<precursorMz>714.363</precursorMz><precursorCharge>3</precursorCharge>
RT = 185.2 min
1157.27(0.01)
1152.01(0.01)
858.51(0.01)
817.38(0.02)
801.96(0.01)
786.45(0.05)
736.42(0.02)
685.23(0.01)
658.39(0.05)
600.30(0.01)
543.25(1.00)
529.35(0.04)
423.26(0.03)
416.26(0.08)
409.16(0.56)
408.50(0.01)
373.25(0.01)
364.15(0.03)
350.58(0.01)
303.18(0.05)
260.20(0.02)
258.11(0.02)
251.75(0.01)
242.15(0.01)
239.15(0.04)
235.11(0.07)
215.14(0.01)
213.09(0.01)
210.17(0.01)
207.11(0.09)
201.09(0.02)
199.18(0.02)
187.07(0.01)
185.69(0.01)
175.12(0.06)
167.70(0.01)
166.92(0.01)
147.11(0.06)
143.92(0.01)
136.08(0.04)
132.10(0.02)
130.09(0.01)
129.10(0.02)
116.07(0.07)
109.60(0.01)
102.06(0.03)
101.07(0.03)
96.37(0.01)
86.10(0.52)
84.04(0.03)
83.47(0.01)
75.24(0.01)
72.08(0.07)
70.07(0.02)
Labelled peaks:
* 175.12 = y1 +R
* 303.18 = y2 +Q
* 416.26 = y3 +L
* 529.35 = y4 +I
* 658.39 = y5 +E
* 786.45 = y6 +Q
* 235.11 = b2 +AY
* 364.15 = b3 +E
* 207.11 = a2
* 72.08 = immonium V
* 84.04 = immonium E-H2O
* 86.10 = immonium L/I
* 101.07 = immonium Q
* 102.06 = immonium E
* 136.08 = immonium Y
Candidate: AYEYESSVAELIQEILQR 90%
Theoretical neutral mass: 2140.0688 Da; Share of listed intensity explained: 36%; Cleavages seen: 8 of 17; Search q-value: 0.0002; Observed mass: 2140.067 Da; Residues the ladder does not order: A1-Y2, Y4-I12

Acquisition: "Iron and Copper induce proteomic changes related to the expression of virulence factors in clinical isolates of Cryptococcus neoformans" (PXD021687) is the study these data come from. Organism of origin: Cryptococcus neoformans VNI. The proteins were cleaved with trypsin. Acquired on Q Exactive HF.